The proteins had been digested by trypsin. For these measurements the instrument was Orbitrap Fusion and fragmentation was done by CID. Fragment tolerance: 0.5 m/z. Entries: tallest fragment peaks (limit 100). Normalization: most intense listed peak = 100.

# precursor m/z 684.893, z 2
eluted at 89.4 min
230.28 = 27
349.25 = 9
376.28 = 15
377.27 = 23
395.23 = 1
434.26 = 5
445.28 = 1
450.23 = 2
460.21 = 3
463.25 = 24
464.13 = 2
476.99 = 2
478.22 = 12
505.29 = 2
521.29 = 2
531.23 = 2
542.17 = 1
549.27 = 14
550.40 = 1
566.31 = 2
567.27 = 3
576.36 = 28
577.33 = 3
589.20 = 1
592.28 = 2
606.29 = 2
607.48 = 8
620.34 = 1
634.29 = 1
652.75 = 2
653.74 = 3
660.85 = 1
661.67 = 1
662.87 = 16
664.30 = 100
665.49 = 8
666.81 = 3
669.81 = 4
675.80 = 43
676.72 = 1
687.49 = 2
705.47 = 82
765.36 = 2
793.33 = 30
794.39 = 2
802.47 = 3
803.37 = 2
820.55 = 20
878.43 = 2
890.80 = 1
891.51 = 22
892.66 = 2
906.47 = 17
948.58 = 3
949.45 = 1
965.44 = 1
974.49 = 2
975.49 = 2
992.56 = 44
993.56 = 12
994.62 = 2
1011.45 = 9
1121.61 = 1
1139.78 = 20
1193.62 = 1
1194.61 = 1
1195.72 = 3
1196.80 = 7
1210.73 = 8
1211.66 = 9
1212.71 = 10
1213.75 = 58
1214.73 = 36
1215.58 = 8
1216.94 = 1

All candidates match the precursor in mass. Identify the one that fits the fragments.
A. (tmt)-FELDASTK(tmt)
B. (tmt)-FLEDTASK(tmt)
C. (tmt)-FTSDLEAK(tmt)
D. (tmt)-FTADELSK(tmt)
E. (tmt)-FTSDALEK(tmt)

Result: D, (tmt)-FTADELSK(tmt). The number of matched b and y ions is 6 for A, 6 for B, 8 for C, 13 for D and 7 for E.

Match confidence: 0.99
Identified fragments: {"y1": 376.28, "y2": 463.25, "y3": 576.36, "y4": 705.47, "y5": 820.55, "y6": 891.51, "y7": 992.56, "b1": 377.27, "b2": 478.22, "b3": 549.27, "b4": 664.30, "b5": 793.33, "b6": 906.47, "y5-H2O": 802.47, "y7-H2O": 974.49, "b2-H2O": 460.21, "b3-H2O": 531.23, "a1": 349.25, "a2": 450.23, "a5": 765.36, "prec-H2O(2+)": 675.80, "y2 iso1": 464.13, "b3 iso1": 550.40, "y3 iso1": 577.33, "b4 iso1": 665.49, "b5 iso1": 794.39, "y5-H2O iso1": 803.37, "y6 iso1": 892.66}